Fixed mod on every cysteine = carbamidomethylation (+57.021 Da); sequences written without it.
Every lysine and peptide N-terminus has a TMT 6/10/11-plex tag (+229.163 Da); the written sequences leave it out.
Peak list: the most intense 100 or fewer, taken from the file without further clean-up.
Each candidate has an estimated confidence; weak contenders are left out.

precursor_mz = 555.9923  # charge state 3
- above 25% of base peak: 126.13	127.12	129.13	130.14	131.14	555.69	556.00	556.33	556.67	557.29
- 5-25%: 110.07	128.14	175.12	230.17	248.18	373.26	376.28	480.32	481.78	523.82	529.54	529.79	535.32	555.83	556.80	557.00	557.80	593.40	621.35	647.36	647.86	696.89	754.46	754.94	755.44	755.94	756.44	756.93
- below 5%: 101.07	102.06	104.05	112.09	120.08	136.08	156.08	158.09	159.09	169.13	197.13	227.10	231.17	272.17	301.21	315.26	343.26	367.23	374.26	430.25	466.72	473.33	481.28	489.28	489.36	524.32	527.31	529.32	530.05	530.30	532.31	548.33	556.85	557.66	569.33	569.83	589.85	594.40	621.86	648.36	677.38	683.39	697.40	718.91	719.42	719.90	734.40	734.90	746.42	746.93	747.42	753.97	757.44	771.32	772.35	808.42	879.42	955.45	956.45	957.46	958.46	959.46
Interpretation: ALDKYEDVVR (confidence 99%)
PTMs: only the fixed ones
Precursor error: +2.9 ppm
Matched intensity: 30%
Cleavages seen: 6 of 9
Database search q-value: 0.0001
Species: Rattus norvegicus
Order not shown by the fragments: L2-D3, K4-E6
Fragment ions:
ion	m/z
Imm-E	102.06
Imm-R-17	112.09
tag reporter	126.13
tag reporter	127.12
tag reporter	128.14
tag reporter	129.13
tag reporter	130.14
tag reporter	131.14
Imm-Y	136.08
y1-17	158.09
y1	175.12
tag ion	230.17
tag ion 13C	231.17
b1	301.21
y3	373.26
y3 13C	374.26
b3	529.32
y7(2+)	569.33
y7(2+) 13C	569.83
b6(2+)	589.85
b7(2+)	647.36
b7(2+) 13C	647.86
b7(2+) 13C2	648.36
y9(2+)	683.39
b8(2+)	696.89
b8(2+) 13C	697.40
b9(2+)	746.42
b9(2+) 13C	746.93

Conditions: Biological source: Rattus norvegicus. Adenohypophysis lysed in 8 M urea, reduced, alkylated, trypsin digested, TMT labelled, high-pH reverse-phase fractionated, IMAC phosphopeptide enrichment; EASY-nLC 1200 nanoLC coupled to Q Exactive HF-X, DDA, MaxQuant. Sample conditions: material: adenohypophysis; multiplexed conditions: negative control and GnRH (gonadorelin) treated. Proteolytic enzyme: trypsin. MS2 fragmentation method: HCD.